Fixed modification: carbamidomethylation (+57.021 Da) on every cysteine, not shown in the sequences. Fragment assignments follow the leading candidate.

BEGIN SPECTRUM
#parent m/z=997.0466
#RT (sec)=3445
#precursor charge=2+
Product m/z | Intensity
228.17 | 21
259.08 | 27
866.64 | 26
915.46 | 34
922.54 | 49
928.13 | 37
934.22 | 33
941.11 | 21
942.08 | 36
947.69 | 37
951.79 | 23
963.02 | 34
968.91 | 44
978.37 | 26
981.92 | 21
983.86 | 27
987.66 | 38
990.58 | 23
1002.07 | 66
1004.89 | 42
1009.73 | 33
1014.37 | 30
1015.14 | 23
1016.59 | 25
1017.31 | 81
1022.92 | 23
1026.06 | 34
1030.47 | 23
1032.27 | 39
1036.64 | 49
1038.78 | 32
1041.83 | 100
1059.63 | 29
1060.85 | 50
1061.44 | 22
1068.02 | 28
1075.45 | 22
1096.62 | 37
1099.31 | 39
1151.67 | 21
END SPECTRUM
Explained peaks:
- 947.69: y17^2
- 987.66: precursor-18^2
Candidate sequences: {"VIIEGTLSNYVITQDSLK": "tentative, 60%"}

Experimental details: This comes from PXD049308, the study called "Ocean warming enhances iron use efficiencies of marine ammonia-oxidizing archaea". Species sampled: Nitrosopumilus maritimus SCM1. Conditions of this sample: strain: SCM1; material: whole cells; medium: trace metal clean medium with 1 mM ammonia. The sample was digested using trypsin. The data come from Orbitrap Fusion. Fragment m/z values are accurate only to about 0.5.